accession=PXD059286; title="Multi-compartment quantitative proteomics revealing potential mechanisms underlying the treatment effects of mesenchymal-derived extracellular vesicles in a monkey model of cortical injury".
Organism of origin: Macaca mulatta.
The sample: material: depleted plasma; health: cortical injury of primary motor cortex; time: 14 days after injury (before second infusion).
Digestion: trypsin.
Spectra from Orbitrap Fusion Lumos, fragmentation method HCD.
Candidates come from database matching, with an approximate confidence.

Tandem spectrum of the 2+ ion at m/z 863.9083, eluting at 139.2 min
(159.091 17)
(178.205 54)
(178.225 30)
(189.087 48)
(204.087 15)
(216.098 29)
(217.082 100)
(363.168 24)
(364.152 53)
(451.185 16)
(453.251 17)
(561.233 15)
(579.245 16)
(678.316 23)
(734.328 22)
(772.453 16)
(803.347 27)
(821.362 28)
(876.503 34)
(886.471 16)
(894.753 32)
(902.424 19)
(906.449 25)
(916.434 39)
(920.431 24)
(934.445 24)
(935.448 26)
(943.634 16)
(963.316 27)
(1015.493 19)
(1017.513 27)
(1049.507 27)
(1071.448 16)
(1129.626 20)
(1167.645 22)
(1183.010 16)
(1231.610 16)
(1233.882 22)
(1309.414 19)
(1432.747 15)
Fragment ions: a2+ 189.087; b2+ 217.082; int(FSQ) 363.168; b3+ 364.152; b4+ 451.185; y4+ 453.251; b5-H2O+ 561.233; b5+ 579.245; b6+ 678.316; y9+ 1049.507
Peptide candidates: {"SEFSQVSNFFTHSLP": "90%"}
Molecular formula: C79H111N19O25; Calculated monoisotopic mass: 1725.7999 Da; Intensity explained: 32%; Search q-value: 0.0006; Protein's organism: Macaca mulatta; Cleavage: one end was not made by the enzyme